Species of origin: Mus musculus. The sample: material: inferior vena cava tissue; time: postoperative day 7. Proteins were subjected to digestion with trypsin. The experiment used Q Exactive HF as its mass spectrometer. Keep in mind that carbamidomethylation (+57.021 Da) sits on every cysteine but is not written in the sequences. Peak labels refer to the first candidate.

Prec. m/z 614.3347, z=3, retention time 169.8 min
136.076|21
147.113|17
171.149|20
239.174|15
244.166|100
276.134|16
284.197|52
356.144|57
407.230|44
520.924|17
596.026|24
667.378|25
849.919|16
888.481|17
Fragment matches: 136.076 = immonium Y | 147.113 = y1 | 244.166 = y2 | 276.134 = int(FQ) | 284.197 = b3 | 356.144 = int(PEE) | 407.230 = y3 | 667.378 = y5
Proposed peptide: LGLIPEEFFQFLYPK
ID confidence: high
Next best: none close
Monoisotopic mass: 1839.9811 Da
Error: +0.6 ppm
Bond coverage: 5 of 14
Source protein: ATP synthase peripheral stalk subunit b, mitochondrial (Atp5pb, Q9CQQ7)
Position in protein: 56-70
Organism: Mus musculus
Observed mass: 1839.982 Da
Stretches of unproven order: L1-L3, I4-Q10, F11-L12